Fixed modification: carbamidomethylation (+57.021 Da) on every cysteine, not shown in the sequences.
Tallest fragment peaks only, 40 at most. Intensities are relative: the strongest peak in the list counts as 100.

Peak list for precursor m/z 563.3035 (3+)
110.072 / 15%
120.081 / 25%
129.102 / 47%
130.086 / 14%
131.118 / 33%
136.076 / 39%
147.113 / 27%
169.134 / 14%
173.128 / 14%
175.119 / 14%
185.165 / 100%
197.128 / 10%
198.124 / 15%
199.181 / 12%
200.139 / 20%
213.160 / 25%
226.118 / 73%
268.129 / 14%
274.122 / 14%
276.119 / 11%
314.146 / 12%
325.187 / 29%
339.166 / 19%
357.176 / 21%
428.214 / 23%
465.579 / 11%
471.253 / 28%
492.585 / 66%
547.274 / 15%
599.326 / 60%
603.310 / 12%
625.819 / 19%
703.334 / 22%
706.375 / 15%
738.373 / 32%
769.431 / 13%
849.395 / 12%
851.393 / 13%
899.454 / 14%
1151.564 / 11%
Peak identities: 147.11 [y1 +K] | 547.27 [y5] | 1151.56 [y10] | 625.82 [y11^2 +V] | 738.37 [y13^2 +PQ] | 492.59 [y13^3] | 213.16 [b2 +VI] | 129.10 [y1-H2O] | 130.09 [y1-NH3] | 706.38 [y13-CH4SO^2] | 185.17 [a2] | 325.19 [internal-PQV]
Best hit: VIPQVTVEM(ox)KAEAEK
Assignment confidence: 90%
PTMs: oxidation on M9 | Elemental formula: C73H126N18O25S | Calculated mass: 1686.8862 Da | Source protein: DNA topoisomerase 2-alpha (Top2a, Q01320) | Residues: 1217-1231 | Observed mass: 1686.889 Da | Residues whose order the peaks leave open: V1-I2, P3-Q4, T6-K10, A11-E14

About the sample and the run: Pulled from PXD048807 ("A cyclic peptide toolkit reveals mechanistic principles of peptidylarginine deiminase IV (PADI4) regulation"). Species: Mus musculus. The sample: strain: E14 mouse embryonic stem cells; material: cell lysate; genotype: stable expression of human PADI4; extract: cyclic peptide pull-down. The protease used was trypsin. Instrument = Q Exactive; fragmentation = HCD.